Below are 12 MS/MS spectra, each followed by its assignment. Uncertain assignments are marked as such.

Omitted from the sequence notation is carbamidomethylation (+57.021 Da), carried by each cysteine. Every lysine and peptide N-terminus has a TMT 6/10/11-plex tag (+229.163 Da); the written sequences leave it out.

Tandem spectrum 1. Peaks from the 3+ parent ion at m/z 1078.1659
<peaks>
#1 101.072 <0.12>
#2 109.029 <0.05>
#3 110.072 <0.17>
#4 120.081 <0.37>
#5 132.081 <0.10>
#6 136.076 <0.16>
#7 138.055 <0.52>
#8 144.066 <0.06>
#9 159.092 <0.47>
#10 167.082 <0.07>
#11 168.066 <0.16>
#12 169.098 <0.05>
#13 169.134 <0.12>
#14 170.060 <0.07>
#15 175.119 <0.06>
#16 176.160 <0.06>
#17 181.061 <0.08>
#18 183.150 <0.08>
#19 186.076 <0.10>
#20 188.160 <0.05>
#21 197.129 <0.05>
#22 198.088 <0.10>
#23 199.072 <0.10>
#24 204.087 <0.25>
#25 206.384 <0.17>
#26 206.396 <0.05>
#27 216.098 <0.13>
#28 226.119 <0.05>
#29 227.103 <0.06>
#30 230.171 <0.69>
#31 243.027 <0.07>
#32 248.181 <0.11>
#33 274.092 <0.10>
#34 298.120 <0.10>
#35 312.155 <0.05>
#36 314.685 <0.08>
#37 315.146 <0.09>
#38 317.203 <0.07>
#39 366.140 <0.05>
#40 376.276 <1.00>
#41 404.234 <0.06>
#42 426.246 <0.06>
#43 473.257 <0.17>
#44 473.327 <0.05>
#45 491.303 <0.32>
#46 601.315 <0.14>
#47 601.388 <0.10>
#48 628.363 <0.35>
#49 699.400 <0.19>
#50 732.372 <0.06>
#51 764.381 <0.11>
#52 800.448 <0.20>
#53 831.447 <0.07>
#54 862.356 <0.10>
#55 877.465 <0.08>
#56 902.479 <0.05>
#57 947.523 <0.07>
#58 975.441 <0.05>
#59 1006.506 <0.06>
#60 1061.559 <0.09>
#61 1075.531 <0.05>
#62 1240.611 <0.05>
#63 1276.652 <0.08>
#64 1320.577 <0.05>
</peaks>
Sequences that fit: not identified

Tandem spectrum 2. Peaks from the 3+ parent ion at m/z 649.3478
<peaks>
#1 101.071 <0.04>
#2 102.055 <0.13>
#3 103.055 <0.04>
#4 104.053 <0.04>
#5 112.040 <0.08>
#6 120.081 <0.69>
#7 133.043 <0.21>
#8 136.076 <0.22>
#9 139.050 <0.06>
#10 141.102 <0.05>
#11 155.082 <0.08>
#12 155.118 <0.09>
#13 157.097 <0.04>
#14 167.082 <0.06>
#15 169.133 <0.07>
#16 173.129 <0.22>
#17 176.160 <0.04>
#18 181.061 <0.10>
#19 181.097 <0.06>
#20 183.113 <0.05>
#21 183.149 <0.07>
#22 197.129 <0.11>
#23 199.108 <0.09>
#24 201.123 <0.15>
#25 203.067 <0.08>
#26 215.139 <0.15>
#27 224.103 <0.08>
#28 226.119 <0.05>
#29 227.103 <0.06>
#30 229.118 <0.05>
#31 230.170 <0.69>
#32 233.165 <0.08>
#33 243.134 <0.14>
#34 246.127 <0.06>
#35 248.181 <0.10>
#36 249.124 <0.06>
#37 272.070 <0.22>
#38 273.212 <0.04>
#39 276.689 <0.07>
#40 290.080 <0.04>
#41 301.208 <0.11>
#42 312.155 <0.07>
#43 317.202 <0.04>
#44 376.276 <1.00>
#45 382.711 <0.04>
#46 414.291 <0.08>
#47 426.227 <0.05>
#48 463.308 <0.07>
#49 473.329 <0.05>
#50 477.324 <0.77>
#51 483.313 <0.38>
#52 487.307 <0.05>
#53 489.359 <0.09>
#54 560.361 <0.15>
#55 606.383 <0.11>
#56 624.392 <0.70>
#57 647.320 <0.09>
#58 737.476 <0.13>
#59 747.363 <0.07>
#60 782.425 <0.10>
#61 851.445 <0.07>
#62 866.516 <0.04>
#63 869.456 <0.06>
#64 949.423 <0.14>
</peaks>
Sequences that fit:
#1 ALS(ph)PSDSLEIFTK, probability 98%
Explained peaks:
mz,ion
102.055,immonium E
120.081,immonium F
173.129,internal SL-CO
183.113,internal SL-H2O
201.123,internal SL
203.067,internal SD
215.139,internal LE-CO
230.170,cleaved tag
243.134,internal LE
249.124,internal FT
273.212,a_1+
301.208,b_1+
376.276,y_1+
414.291,b_2+
477.324,y_2+
483.313,b_3-H3PO4+
606.383,y_3-H2O+
624.392,y_3+
737.476,y_4+
747.363,b_5-H2O+
782.425,b_6-H3PO4+
866.516,y_5+
869.456,b_7-H3PO4+
949.423,b_7-H2O+

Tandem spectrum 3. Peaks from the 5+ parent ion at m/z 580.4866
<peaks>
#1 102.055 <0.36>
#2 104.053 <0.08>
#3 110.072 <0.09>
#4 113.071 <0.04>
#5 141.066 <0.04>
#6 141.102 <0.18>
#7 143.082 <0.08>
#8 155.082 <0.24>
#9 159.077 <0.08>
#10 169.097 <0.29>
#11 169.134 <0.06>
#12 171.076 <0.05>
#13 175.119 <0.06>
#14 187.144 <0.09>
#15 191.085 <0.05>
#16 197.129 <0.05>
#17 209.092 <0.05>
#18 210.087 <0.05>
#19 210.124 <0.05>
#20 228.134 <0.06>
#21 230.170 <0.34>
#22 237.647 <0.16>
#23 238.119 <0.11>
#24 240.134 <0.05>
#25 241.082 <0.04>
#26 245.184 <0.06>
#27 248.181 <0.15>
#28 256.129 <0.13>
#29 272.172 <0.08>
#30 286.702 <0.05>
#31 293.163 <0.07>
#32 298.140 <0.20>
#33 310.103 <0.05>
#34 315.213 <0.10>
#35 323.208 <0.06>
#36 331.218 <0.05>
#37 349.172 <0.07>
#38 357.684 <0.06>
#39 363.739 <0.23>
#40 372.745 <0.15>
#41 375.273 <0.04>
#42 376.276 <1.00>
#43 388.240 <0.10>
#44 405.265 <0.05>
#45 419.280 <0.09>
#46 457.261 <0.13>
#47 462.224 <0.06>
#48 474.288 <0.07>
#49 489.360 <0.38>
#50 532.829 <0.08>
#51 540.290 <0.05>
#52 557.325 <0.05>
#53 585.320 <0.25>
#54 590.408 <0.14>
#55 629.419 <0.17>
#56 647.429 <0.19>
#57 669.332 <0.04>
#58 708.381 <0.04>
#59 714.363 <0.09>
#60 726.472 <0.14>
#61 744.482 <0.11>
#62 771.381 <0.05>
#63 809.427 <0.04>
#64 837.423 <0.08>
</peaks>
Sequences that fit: no confident match

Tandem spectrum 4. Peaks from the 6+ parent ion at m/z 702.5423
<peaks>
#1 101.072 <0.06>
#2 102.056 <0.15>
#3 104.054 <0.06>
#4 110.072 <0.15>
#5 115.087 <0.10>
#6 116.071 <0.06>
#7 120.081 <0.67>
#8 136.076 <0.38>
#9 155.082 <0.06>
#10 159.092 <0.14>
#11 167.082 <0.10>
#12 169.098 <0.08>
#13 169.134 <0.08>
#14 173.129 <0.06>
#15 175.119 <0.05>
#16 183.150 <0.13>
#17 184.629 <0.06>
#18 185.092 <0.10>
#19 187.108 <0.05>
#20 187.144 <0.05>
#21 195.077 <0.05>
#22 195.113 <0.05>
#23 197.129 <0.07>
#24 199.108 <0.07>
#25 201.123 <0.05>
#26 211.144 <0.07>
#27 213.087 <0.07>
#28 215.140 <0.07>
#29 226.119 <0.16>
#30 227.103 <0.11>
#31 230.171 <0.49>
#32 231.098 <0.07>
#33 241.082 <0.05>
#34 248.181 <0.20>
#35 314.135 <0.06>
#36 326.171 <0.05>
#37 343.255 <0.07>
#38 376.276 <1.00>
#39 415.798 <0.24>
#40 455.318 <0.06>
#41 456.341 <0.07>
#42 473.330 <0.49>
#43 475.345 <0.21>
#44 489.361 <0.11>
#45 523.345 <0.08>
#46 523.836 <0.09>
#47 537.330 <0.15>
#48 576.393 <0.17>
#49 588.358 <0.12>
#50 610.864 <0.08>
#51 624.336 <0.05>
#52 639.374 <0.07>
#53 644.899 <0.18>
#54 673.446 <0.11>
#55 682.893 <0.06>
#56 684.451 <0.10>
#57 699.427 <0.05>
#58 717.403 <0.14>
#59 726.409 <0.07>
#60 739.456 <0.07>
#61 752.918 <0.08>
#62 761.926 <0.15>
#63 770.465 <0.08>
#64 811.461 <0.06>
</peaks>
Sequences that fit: not identified

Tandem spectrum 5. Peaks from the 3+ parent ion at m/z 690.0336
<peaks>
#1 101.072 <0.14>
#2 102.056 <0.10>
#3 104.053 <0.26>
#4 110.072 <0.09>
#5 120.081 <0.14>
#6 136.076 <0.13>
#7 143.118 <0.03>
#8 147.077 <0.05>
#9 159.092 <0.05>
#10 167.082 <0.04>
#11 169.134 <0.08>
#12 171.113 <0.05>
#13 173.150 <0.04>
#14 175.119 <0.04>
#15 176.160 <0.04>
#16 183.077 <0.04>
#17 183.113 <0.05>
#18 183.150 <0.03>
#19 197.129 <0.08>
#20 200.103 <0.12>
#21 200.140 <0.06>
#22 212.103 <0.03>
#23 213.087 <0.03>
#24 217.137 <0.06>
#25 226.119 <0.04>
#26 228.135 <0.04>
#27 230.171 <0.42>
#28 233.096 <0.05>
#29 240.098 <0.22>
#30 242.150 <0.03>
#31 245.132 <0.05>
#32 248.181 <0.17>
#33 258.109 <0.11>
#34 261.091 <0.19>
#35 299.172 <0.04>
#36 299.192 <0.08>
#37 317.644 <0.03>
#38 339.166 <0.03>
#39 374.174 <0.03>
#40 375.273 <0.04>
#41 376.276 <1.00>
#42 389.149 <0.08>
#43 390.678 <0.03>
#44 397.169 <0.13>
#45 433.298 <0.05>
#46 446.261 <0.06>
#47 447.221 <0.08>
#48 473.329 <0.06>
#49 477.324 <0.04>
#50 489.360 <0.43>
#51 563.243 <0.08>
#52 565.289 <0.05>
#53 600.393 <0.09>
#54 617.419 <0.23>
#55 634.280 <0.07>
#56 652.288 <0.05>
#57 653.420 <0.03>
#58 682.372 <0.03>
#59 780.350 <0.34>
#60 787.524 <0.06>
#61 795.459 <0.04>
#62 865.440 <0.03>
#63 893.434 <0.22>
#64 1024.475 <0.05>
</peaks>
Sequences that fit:
#1 S(ph)PSAQLMEQVAQLK, probability 99%
Explained peaks:
mz,ion
101.072,immonium Q
102.056,immonium E
104.053,immonium M
143.118,internal VA-CO
171.113,internal VA
200.103,internal AQ
200.140,internal QV-CO
217.137,internal LM-CO
228.135,internal QV
230.171,cleaved tag
233.096,internal ME-CO
240.098,internal EQ-H2O
242.150,internal QL
245.132,internal LM
258.109,internal EQ
261.091,internal ME
299.172,internal QVA
374.174,internal LME
376.276,y_1+
389.149,internal MEQ
397.169,b_1+
489.360,y_2+
563.243,b_3-H2O+
600.393,y_3-NH3+
617.419,y_3+
634.280,b_4-H2O+
652.288,b_4+
682.372,b_5-H3PO4+
780.350,b_5+
787.524,y_5+
795.459,b_6-H3PO4+
865.440,a_6+
893.434,b_6+
1024.475,b_7+

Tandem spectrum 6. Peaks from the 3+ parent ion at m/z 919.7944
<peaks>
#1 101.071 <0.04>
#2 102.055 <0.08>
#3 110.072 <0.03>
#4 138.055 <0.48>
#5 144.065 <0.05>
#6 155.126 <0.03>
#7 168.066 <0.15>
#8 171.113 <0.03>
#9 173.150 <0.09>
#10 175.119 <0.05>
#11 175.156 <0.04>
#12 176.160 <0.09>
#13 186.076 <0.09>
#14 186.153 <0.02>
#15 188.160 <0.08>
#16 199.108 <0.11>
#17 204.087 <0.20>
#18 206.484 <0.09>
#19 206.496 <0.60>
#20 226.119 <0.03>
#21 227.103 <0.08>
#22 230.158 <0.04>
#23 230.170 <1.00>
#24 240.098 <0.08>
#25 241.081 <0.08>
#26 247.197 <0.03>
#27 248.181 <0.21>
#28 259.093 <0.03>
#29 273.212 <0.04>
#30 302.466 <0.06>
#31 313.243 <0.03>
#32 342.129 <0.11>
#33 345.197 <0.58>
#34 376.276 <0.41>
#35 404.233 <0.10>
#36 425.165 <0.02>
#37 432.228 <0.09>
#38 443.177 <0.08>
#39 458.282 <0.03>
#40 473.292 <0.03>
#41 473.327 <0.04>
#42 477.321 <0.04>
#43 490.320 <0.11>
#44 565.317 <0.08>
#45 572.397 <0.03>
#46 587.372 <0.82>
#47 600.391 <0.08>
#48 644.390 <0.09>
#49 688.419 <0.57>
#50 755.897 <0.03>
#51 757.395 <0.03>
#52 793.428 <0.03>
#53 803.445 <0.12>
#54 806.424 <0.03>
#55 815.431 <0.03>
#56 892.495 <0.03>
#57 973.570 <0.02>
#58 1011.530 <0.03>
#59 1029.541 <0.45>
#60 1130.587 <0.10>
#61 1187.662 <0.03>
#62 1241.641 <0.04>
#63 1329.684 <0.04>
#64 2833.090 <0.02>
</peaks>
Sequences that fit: no confident match

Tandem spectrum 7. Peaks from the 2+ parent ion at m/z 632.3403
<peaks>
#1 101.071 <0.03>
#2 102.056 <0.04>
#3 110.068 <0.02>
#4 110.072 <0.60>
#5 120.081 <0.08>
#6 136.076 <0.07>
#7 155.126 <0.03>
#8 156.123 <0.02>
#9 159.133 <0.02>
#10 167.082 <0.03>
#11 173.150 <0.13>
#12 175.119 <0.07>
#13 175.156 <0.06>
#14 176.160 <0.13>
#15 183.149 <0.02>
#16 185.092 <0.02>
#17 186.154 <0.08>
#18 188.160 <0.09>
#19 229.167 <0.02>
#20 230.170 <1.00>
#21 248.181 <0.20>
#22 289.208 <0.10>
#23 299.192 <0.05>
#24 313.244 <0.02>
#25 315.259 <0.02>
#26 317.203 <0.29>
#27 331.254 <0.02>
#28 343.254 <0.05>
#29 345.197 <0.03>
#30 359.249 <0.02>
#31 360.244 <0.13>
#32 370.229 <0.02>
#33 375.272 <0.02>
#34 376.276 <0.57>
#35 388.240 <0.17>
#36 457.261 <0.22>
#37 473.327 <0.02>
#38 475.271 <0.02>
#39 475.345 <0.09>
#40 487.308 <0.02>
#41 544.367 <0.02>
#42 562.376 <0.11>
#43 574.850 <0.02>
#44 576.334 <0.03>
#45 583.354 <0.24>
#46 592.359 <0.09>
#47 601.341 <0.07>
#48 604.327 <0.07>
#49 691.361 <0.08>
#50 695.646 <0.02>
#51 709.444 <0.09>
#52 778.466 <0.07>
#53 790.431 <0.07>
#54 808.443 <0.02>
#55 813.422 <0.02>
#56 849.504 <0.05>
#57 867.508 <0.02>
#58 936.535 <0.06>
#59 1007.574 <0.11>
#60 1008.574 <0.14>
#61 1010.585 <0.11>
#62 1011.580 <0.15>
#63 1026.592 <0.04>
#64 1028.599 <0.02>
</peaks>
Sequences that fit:
#1 SAS(ph)FSVK, probability 98%
Explained peaks:
mz,ion
120.081,immonium F
230.170,cleaved tag
289.208,a_1+
317.203,b_1+
359.249,y_1-NH3+
360.244,a_2+
370.229,b_2-H2O+
376.276,y_1+
388.240,b_2+
457.261,b_3-H3PO4+
475.345,y_2+
544.367,y_3-H2O+
562.376,y_3+
583.354,prec-H3PO4++
604.327,b_4-H3PO4+
691.361,b_5-H3PO4+
709.444,y_4+
778.466,y_5-H3PO4+
790.431,b_6-H3PO4+
849.504,y_6-H3PO4+

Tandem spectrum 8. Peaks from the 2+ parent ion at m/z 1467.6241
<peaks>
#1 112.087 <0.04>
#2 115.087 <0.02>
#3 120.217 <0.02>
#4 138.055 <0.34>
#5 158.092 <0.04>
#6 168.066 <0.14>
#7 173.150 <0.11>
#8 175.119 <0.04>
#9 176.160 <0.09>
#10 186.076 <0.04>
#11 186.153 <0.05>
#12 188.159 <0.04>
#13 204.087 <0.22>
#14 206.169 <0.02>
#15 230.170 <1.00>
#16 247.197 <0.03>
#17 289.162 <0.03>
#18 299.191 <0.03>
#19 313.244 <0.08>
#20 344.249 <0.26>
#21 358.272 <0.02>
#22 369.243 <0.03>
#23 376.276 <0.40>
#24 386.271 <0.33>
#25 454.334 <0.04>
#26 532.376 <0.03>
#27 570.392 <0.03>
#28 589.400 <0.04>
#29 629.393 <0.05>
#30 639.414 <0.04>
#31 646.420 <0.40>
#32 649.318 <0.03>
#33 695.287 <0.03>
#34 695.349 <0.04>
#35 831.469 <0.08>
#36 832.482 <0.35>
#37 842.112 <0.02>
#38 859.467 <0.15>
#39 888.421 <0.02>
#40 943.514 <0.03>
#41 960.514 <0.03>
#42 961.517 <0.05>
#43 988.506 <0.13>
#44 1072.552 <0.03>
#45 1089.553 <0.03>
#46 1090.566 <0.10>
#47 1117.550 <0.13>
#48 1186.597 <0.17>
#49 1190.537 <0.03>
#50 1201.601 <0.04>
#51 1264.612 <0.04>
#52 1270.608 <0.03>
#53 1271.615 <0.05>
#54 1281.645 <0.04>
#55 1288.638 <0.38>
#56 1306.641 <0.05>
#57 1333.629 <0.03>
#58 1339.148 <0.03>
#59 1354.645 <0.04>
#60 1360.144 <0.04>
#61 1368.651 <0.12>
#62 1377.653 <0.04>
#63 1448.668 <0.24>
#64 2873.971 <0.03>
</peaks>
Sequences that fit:
#1 RIACEEEFS(ph)DS(ph)EEEGEGGRK isolated at M+2, probability 99%
Explained peaks:
mz,ion
112.087,immonium R-NH3
230.170,cleaved tag
358.272,a_1+
376.276,y_1+
386.271,b_1+
532.376,y_2+
570.392,b_3+
589.400,y_3+
629.393,y_4-NH3+
646.420,y_4+
831.469,a_5+
832.482,y_6+
859.467,b_5+
943.514,y_7-H2O+
960.514,a_6+
961.517,y_7+
988.506,b_6+
1072.552,y_8-H2O+
1089.553,a_7+
1090.566,y_8+
1117.550,b_7+
1201.601,y_9-H2O+
1264.612,b_8+
1288.638,y_10-H3PO4+
1333.629,b_9-H3PO4+
1448.668,b_10-H3PO4+

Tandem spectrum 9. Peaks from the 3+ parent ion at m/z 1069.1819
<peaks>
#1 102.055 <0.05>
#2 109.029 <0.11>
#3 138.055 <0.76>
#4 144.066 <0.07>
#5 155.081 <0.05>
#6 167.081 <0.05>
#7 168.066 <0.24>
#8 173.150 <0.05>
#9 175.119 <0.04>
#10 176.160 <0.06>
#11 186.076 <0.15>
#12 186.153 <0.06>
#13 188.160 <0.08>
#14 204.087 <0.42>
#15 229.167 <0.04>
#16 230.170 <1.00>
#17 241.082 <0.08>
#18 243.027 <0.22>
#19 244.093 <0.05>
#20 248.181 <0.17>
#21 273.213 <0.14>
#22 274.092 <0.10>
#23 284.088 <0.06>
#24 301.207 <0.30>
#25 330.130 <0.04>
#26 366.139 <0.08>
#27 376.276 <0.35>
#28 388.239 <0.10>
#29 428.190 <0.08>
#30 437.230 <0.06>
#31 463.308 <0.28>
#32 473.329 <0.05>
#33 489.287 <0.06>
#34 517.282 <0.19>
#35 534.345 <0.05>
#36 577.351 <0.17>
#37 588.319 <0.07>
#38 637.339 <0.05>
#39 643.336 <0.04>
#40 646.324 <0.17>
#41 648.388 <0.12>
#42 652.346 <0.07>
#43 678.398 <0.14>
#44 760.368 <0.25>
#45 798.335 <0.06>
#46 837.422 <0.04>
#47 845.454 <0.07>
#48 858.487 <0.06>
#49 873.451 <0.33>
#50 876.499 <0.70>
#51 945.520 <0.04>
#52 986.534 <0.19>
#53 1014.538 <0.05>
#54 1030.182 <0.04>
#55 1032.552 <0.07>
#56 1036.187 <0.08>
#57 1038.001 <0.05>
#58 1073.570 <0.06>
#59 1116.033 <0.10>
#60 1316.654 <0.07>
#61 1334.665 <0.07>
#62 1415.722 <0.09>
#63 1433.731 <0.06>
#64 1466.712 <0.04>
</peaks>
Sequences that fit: none found

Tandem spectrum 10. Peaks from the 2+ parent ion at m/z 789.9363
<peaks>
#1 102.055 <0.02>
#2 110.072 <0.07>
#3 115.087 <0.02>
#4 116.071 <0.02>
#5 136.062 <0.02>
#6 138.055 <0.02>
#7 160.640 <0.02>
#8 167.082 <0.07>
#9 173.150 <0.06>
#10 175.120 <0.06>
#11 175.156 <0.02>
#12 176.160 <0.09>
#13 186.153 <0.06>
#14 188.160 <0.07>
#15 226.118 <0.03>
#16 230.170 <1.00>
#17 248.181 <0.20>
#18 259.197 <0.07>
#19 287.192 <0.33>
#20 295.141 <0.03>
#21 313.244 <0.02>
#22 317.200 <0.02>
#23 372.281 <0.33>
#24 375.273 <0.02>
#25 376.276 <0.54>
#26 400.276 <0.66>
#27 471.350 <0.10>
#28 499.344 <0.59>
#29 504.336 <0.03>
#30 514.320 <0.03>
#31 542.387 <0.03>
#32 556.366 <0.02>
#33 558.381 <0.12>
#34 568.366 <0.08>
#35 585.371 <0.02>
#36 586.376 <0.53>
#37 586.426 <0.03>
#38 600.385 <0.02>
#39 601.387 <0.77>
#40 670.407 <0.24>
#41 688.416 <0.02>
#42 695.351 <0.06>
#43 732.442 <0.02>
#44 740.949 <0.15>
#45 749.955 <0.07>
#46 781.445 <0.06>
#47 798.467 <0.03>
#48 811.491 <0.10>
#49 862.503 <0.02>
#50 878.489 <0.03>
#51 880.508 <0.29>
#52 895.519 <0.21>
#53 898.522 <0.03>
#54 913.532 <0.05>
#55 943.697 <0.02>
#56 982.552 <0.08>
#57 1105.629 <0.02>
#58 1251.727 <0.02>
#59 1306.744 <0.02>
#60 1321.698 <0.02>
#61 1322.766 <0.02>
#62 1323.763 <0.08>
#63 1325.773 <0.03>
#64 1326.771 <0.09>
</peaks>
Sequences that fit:
#1 GLVSPQS(ph)PQK, probability 99%
Explained peaks:
mz,ion
226.118,internal PQ
230.170,cleaved tag
259.197,a_1+
287.192,b_1+
372.281,a_2+
376.276,y_1+
400.276,b_2+
471.350,a_3+
499.344,b_3+
504.336,y_2+
558.381,a_4+
568.366,b_4-H2O+
586.376,b_4+
601.387,y_3+
670.407,y_4-H3PO4+
740.949,prec-H3PO4++
798.467,y_5-H3PO4+
811.491,b_6+
880.508,b_7-H3PO4+
895.519,y_6-H3PO4+
982.552,y_7-H3PO4+
1105.629,b_9-H3PO4+

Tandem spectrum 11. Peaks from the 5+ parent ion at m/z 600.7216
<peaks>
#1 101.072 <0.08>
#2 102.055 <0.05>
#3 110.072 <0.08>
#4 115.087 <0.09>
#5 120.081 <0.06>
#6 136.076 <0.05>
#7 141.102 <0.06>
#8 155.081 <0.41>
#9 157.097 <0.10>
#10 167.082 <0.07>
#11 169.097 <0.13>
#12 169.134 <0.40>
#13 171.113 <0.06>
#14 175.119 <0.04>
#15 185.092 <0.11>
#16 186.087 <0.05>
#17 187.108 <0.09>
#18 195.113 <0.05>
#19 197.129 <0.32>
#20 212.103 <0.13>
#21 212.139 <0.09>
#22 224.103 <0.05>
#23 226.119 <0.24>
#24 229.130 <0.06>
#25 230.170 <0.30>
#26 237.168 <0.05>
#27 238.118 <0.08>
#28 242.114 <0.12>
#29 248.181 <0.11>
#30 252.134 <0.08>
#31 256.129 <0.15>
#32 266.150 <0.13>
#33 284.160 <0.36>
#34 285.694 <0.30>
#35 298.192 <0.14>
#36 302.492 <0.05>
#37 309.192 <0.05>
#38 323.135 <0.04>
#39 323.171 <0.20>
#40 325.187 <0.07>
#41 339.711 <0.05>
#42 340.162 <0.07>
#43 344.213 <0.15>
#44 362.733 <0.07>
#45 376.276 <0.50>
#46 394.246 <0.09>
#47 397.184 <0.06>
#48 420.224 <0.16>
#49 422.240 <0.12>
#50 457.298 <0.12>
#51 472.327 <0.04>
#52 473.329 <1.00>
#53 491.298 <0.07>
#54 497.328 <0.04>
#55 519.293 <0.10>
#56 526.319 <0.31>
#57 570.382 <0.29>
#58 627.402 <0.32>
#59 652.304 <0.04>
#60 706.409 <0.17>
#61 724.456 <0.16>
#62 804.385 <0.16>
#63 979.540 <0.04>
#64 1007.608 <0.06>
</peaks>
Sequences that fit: no reliable match

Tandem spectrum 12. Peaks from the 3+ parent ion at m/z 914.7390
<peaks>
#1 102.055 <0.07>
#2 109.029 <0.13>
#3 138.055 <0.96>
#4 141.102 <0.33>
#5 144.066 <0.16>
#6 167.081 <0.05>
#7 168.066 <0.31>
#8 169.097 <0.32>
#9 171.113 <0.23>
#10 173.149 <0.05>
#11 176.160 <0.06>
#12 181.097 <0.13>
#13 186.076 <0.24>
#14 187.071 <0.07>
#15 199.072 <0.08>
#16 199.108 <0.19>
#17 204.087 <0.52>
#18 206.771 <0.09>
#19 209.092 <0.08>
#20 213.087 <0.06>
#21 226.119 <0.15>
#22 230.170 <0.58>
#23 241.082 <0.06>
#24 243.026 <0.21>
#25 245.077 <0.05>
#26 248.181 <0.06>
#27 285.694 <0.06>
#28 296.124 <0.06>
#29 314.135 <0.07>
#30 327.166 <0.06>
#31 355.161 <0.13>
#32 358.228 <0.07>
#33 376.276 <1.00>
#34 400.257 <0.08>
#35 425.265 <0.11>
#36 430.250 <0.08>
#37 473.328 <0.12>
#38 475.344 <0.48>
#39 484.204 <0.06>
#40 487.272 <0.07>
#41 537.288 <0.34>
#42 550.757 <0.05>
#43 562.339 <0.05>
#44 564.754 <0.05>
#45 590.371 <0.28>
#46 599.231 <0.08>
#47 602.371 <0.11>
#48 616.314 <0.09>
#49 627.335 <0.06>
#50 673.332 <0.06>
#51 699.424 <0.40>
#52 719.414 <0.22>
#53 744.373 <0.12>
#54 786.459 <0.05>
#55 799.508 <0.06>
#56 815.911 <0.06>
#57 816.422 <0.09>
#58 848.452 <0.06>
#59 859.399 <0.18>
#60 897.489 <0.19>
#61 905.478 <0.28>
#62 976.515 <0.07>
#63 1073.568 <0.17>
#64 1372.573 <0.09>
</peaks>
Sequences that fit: none found

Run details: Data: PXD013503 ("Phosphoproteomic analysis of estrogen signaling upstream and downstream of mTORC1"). Sample: Homo sapiens. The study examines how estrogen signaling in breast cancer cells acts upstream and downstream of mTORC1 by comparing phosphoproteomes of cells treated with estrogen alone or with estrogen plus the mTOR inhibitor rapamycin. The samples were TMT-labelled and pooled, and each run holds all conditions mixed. Which instrument? Q Exactive.